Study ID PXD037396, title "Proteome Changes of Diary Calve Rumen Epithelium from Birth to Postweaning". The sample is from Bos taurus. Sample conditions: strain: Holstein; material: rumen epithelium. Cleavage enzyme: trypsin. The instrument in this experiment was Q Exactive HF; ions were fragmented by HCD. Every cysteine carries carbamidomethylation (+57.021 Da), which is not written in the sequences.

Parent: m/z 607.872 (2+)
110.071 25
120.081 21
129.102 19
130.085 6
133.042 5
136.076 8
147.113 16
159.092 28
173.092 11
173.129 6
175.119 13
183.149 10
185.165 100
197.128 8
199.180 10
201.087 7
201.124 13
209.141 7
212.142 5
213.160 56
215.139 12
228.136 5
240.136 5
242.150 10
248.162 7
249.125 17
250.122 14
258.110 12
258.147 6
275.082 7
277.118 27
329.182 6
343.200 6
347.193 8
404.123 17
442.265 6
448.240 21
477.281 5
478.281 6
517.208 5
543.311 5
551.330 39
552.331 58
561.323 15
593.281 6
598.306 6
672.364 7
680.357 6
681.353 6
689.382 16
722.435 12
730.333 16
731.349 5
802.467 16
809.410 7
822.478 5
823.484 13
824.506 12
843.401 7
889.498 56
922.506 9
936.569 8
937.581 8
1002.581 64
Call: VIISLQLTAEK
Conf.: 99%
Modifications: none | Chemical formula: C55H99N13O17 | Intensity explained: 50% | Backbone bonds with an ion: 8 of 10 | Observed mass: 1213.729 Da
Fragment ions:
- y_1, 147.113
- y_3, 347.193
- y_4, 448.240
- y_5, 561.323
- y_6, 689.382
- y_7, 802.467
- y_8, 889.498
- y_9, 1002.581
- b_2, 213.160
- y_1-H2O, 129.102
- y_1-NH3, 130.085
- y_2-H2O, 258.147
- y_3-H2O, 329.182
- y_5-H2O, 543.311
- a_2, 185.165
- internal TA, 173.092
- internal IS-CO, 173.129
- internal LT-H2O, 197.128
- internal AE, 201.087
- internal IS, 201.124
- internal LT, 215.139
- internal LQ, 242.150
- internal QLT, 343.200
- internal ISLQ, 442.265